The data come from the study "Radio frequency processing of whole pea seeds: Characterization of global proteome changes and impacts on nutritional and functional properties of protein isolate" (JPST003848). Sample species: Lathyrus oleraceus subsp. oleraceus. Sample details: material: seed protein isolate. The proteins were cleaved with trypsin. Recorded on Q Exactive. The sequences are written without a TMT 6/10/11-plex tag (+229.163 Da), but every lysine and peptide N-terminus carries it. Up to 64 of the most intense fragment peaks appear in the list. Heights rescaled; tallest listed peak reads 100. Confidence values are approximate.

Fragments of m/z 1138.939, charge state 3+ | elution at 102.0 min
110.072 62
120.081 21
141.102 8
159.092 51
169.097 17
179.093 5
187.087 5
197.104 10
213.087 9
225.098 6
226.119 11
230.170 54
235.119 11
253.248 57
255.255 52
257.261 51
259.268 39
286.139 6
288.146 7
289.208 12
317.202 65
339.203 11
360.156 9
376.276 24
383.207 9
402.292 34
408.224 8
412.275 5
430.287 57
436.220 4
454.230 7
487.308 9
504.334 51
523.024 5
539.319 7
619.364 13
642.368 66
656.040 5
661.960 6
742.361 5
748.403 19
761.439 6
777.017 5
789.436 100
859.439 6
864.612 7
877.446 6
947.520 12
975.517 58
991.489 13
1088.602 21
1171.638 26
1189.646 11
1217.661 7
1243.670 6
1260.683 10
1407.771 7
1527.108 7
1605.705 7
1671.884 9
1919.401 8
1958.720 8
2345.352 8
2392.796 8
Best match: SIPDFWLTAFLSHPALGDLLNEEDQK
ID confidence: 0.99
Monoisotopic mass: 3413.7913 Da | Intensity explained: 72% | Backbone bonds with an ion: 15 of 25 | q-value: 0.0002 | From protein: NAP1- protein 2 (KIW84_055491, A0A9D5AJU2) | Protein positions: 74-99 | Measured neutral mass: 3413.795 Da | Residues whose order the peaks leave open: P3-D4, F10-D18
Assignments: 376.276 y1, 504.334 y2, 619.364 y3, 748.403 y4, 877.446 y5, 991.489 y6, 1217.661 y8, 317.202 b1, 430.287 b2, 642.368 b4, 789.436 b5, 975.517 b6, 1088.602 b7, 1189.646 b8, 1260.683 b9, 487.308 y2-NH3, 859.439 y5-H2O, 412.275 b2-H2O, 1171.638 b8-H2O, 289.208 a1, 402.292 a2, 761.439 a5, 947.520 a6, 141.102 internal PA-CO, 169.097 internal PA, 197.104 internal SH-CO, 213.087 internal PD, 225.098 internal SH, 235.119 internal HP, 286.139 internal LGD, 339.203 internal PALG, 360.156 internal PDF, 454.230 internal PALGD, 110.072 imm(H), 120.081 imm(F), 159.092 imm(W), 230.170 intact tag